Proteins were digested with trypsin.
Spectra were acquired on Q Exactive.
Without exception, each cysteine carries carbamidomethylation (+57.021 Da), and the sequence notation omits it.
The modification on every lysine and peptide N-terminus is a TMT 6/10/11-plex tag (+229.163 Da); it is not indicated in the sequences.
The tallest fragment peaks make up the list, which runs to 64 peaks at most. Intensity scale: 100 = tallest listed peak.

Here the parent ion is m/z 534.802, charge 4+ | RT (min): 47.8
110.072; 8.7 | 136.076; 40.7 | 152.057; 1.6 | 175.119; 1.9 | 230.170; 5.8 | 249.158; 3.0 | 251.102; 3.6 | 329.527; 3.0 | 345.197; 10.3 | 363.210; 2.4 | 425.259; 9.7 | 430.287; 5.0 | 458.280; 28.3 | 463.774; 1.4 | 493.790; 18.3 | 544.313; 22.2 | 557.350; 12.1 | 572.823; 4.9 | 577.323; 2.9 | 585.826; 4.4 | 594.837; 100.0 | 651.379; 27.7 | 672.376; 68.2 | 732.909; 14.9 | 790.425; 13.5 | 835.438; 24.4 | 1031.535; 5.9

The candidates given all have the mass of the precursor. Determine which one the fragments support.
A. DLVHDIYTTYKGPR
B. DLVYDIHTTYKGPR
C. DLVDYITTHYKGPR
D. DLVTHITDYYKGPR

Which one? C, DLVDYITTHYKGPR.

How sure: firm, 99%
What each peak is:
- 175.119: y(1)
- 425.259: y(5)++
- 493.790: y(6)++
- 329.527: y(6)+++
- 544.313: y(7)++
- 363.210: y(7)+++
- 594.837: y(8)++
- 651.379: y(9)++
- 732.909: y(10)++
- 790.425: y(11)++
- 345.197: b(1)
- 458.280: b(2)
- 557.350: b(3)
- 672.376: b(4)
- 835.438: b(5)
- 585.826: y(8)-H2O++
- 430.287: a(2)
- 110.072: immonium H
- 136.076: immonium Y
- 230.170: intact tag